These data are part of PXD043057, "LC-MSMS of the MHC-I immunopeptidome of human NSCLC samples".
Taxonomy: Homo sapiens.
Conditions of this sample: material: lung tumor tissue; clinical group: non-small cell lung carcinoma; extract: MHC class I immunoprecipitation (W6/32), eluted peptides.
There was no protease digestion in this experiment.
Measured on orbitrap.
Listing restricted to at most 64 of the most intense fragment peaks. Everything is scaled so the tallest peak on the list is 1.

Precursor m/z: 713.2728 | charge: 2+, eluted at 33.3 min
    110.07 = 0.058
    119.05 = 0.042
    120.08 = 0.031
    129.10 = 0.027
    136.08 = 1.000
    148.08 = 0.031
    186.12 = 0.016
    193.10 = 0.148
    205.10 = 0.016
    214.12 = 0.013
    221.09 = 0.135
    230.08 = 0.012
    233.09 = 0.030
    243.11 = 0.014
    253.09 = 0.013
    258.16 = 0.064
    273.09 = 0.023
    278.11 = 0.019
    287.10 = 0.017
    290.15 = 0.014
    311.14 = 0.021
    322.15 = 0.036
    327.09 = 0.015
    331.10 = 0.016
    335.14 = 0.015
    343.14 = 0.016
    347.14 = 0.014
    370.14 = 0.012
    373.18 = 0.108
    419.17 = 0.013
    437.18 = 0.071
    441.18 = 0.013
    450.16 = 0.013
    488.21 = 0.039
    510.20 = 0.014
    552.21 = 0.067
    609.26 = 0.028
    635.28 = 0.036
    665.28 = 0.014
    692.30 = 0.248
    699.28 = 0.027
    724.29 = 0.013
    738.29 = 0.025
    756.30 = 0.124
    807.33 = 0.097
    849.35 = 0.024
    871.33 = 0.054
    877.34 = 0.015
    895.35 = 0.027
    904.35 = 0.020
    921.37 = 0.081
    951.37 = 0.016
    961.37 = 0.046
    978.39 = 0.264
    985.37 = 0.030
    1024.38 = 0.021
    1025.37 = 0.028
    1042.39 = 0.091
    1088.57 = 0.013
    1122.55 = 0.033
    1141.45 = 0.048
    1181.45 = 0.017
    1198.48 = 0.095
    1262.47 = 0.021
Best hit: YGYGNDGFDDRM[Oxidation]
How sure: 99%
PTMs: oxidation on M12 | Molecular formula: C60H80N16O23S | Calculated mass: 1424.5303 Da | Precursor mass error: +0.5 ppm | Intensity explained: 83% | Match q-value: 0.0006 | Organism: Homo sapiens | Residues whose order the peaks leave open: R11-M12
Peak assignments:
    110.07 = 0.058 n/a
    119.05 = 0.042 n/a
    120.08 = 0.031 immonium F
    129.10 = 0.027 n/a
    136.08 = 1.000 immonium Y
    148.08 = 0.031 n/a
    186.12 = 0.016 n/a
    193.10 = 0.148 a2
    205.10 = 0.016 GF internal
    214.12 = 0.013 n/a
    221.09 = 0.135 b2
    230.08 = 0.012 ND internal
    233.09 = 0.030 n/a
    243.11 = 0.014 n/a
    253.09 = 0.013 n/a
    258.16 = 0.064 y2-CH4SO
    273.09 = 0.023 n/a
    278.11 = 0.019 GYG internal
    287.10 = 0.017 GND internal
    290.15 = 0.014 n/a
    311.14 = 0.021 n/a
    322.15 = 0.036 y2
    327.09 = 0.015 n/a
    331.10 = 0.016 n/a
    335.14 = 0.015 YGN internal
    343.14 = 0.016 n/a
    347.14 = 0.014 n/a
    370.14 = 0.012 y6-NH3^2+
    373.18 = 0.108 y3-CH4SO
    419.17 = 0.013 y3-H2O
    437.18 = 0.071 y3
    441.18 = 0.013 b4
    450.16 = 0.013 YGND internal
    488.21 = 0.039 y4-CH4SO
    510.20 = 0.014 n/a
    552.21 = 0.067 y4
    609.26 = 0.028 n/a
    635.28 = 0.036 y5-CH4SO
    665.28 = 0.014 n/a
    692.30 = 0.248 y6-CH4SO
    699.28 = 0.027 y5
    724.29 = 0.013 n/a
    738.29 = 0.025 y6-H2O
    756.30 = 0.124 y6
    807.33 = 0.097 y7-CH4SO
    849.35 = 0.024 n/a
    871.33 = 0.054 y7
    877.34 = 0.015 n/a
    895.35 = 0.027 n/a
    904.35 = 0.020 n/a
    921.37 = 0.081 y8-CH4SO
    951.37 = 0.016 n/a
    961.37 = 0.046 n/a
    978.39 = 0.264 y9-CH4SO
    985.37 = 0.030 y8
    1024.38 = 0.021 y9-H2O
    1025.37 = 0.028 y9-NH3
    1042.39 = 0.091 y9
    1088.57 = 0.013 n/a
    1122.55 = 0.033 n/a
    1141.45 = 0.048 y10-CH4SO
    1181.45 = 0.017 n/a
    1198.48 = 0.095 y11-CH4SO
    1262.47 = 0.021 y11